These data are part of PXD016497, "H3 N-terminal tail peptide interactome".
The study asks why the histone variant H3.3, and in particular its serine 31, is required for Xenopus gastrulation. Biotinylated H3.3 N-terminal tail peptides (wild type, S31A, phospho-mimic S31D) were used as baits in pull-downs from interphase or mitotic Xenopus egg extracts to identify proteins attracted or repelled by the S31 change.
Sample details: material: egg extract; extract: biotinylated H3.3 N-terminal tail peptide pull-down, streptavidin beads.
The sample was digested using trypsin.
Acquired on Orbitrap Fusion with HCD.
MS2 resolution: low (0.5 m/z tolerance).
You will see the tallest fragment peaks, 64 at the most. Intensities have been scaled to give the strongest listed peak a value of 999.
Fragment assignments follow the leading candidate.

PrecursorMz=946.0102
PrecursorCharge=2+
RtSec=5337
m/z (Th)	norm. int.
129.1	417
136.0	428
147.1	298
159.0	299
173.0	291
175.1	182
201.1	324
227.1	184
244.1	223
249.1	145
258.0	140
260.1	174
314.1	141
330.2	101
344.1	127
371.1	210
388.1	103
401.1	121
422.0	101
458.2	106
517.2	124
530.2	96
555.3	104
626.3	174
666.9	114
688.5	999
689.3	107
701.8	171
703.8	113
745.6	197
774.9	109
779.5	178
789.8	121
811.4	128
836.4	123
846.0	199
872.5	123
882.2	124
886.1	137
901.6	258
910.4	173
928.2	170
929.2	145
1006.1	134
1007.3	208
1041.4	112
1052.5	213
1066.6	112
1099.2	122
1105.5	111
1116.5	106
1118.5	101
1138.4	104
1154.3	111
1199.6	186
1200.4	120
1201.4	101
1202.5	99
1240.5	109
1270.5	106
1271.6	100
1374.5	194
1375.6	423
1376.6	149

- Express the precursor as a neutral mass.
  The expression (m/z − 1.00728) × 2 evaluates to 1890.006 Da.

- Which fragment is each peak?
  147.1 → y1
260.1 → y2
388.1 → y3
517.2 → y4
872.5 → y7
1375.6 → y11
688.5 → y11++
846.0 → y14++
201.1 → b2
314.1 → b3
401.1 → b4
129.1 → y1-H2O
371.1 → y3-NH3
173.0 → a2
136.0 → imm(Y)
1376.6 → y11 M+1

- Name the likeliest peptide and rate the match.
  SLLSDPSYRELIEQLK (almost certain)

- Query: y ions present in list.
  y1, y2, y3, y4, y7, y11 and y14.

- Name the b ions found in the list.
  b2, b3 and b4.

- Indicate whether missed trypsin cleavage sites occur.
  1 (after R9).